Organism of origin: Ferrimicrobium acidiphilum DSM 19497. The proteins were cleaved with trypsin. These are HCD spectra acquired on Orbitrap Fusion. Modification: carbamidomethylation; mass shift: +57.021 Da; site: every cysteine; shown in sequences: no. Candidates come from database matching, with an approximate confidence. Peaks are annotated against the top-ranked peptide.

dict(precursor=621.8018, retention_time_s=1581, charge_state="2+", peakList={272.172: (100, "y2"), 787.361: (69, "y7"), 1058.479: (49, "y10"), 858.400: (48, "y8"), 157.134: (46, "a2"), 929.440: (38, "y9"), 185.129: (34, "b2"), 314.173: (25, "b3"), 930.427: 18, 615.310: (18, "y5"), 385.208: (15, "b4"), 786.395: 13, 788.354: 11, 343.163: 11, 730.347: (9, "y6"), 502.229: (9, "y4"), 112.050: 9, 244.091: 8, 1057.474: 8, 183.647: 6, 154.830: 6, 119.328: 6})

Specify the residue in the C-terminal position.
Arginine (R)

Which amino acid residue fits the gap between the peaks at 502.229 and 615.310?
A difference of 113.081 is observed; it matches leucine or isoleucine (L/I), residue mass 113.084.

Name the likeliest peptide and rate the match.
* AIEAAGDIDN[Deamidated]PR: 99%